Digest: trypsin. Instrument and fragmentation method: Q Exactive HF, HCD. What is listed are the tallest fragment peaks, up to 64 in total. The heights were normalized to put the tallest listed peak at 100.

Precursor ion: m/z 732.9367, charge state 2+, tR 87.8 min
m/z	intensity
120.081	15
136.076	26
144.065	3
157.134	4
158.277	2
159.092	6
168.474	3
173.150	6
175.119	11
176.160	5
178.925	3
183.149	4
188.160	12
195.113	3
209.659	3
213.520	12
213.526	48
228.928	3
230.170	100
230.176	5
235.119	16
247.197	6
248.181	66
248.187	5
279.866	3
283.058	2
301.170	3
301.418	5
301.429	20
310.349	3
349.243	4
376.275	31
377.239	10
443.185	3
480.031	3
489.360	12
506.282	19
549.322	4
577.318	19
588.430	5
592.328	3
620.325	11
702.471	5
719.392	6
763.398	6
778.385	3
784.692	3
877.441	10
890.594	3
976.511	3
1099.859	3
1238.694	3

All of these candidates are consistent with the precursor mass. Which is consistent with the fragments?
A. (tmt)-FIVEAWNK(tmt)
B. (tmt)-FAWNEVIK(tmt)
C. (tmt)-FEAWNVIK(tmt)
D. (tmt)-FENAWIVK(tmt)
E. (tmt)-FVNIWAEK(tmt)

Option: C; peptide: (tmt)-FEAWNVIK(tmt). Matched b and y ions: 2 for A, 6 for B, 10 for C, 6 for D and 2 for E.

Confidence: 0.99
Annotation:
* 120.081 = immonium F
* 159.092 = immonium W
* 230.170 = intact tag
* 349.243 = a1+
* 376.275 = y1+
* 377.239 = b1+
* 489.360 = y2+
* 506.282 = b2+
* 549.322 = a3+
* 577.318 = b3+
* 588.430 = y3+
* 702.471 = y4+
* 763.398 = b4+
* 877.441 = b5+
* 976.511 = b6+